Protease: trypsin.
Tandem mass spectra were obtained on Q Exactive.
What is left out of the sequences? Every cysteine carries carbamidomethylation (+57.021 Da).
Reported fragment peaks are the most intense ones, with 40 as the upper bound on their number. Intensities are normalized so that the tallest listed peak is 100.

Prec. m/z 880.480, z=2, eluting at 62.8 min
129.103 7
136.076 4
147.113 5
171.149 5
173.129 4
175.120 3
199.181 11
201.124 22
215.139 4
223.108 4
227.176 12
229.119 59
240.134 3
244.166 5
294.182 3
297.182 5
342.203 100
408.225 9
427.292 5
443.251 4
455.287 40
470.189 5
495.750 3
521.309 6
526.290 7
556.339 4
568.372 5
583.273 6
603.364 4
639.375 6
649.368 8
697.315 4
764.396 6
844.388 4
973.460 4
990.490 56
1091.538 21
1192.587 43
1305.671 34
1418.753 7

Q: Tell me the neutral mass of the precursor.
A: Using (m/z − 1.00728) × 2, the mass is 1758.945 Da.

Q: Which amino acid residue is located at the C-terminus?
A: Residue: lysine (K).

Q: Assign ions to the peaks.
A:
147.11 → y1
294.18 → y2
408.23 → y3
521.31 → y4
649.37 → y5
764.40 → y6
990.49 → y8
495.75 → y8 2+
1091.54 → y9
1192.59 → y10
1305.67 → y11
1418.75 → y12
229.12 → b2
342.20 → b3
455.29 → b4
568.37 → b5
129.10 → y1-H2O
973.46 → y8-NH3
201.12 → a2
427.29 → a4
199.18 → int(IL-CO)
215.14 → int(IT)
227.18 → int(IL)
470.19 → int(PEDQ)
583.27 → int(PEDQI)
697.32 → int(PEDQIN)

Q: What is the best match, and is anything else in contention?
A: DILIITTPEDQINFK, confident

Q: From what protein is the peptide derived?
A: Glucose-1-phosphate thymidylyltransferase (wblO, Q7MY77), residues 48 to 62.

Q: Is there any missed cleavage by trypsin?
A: Count: 0.

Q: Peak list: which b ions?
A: b2, b3, b4 and b5.

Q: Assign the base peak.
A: For m/z 342.203, the assignment is b3: the first 3 residues (DIL), charge 1+.